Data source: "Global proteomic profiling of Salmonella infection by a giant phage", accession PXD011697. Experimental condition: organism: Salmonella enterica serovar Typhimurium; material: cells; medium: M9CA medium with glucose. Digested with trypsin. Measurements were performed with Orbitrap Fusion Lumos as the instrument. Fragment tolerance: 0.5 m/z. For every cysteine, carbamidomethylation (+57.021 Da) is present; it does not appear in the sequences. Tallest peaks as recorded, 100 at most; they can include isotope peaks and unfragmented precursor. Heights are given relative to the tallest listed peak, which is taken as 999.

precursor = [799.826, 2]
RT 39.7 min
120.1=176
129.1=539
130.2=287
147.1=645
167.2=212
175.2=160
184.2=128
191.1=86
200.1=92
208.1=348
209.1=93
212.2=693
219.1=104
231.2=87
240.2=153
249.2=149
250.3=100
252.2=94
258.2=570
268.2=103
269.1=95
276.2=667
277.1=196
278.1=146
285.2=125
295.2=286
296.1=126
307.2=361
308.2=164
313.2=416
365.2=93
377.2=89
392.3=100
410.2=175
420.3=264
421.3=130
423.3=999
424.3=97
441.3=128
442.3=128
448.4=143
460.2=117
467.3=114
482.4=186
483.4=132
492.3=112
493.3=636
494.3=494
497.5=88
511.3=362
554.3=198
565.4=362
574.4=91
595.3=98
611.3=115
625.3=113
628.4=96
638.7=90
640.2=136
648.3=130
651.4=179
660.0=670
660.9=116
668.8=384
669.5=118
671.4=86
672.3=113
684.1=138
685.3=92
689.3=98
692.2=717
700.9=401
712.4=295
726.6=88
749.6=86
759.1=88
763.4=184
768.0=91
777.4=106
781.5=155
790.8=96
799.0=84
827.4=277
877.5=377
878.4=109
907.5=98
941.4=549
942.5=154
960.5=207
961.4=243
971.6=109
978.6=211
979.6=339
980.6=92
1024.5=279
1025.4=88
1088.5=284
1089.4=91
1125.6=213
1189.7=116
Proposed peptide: (-17.03)-QSPNTM(+15.99)NDM(+15.99)AAFEK, almost certain, 99%
Modifications: cyclisation to pyroglutamate on the N-terminus, oxidation on M6 and oxidation on M9
Formula: C65H99N17O26S2
Calculated monoisotopic mass: 1597.6389 Da
Matched intensity: 34%
Observed mass: 1597.637 Da
Peaks accounted for: {"120.1": "Imm-F", "129.1": "y1-H2O", "147.1": "y1", "268.2": "a3", "276.2": "y2", "296.1": "b3", "392.3": "b4-H2O", "410.2": "b4", "423.3": "y3", "424.3": "y3 M+1", "493.3": "b5-H2O", "511.3": "b5", "565.4": "y5", "595.3": "y10++", "640.2": "b6-H2O", "700.9": "y12++", "712.4": "y6", "790.8": "precursor-H2O++", "827.4": "y7", "941.4": "y8", "942.5": "y8 M+1", "1088.5": "y9", "1089.4": "y9 M+1"}